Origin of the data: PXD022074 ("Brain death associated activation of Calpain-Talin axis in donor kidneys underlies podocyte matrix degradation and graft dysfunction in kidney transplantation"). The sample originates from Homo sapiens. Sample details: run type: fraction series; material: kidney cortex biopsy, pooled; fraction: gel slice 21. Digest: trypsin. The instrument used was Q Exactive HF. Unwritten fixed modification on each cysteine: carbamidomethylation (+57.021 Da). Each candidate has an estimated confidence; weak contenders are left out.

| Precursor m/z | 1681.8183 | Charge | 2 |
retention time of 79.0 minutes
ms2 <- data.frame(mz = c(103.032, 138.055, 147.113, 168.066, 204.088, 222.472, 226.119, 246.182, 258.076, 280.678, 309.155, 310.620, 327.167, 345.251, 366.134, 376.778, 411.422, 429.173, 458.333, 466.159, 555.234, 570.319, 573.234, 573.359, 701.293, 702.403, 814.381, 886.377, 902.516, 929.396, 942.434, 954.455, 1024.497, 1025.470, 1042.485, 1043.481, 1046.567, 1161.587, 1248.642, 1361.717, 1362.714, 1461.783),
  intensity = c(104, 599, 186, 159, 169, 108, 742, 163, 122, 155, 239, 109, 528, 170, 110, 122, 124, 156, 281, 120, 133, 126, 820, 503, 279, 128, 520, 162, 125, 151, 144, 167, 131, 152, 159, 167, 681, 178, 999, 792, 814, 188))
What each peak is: 147.11 is y1 | 246.18 is y2 | 345.25 is y3 | 458.33 is y4 | 573.36 is y5 | 702.40 is y6 | 902.52 is y8 | 1046.57 is y10 | 1161.59 is y11 | 1248.64 is y12 | 1361.72 is y13 | 929.40 is b8 | 1042.49 is b9 | 1024.50 is b9-H2O | 1025.47 is b9-NH3 | 226.12 is internal-PQ | 309.16 is internal-PQT-H2O | 327.17 is internal-PQT | 573.23 is internal-PQTMD | 701.29 is internal-PQTMDQ | 1043.48 is b9 13C | 1362.71 is y13 13C
Match: DLPQTMDQIQDQFNDLVISDGSSLEDLVVK
How sure: 90%
Modified residues: none | Calculated mass: 3361.6235 Da | Mass error: -0.4 ppm | Explained intensity: 70% | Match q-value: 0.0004 | Protein match: Polyadenylate-binding protein-interacting protein 2 (PAIP2, Q9BPZ3) | Taxon: Homo sapiens | Order not fixed by the main ion series: D1-Q8, Q10-V17, G21-S22, S23-L24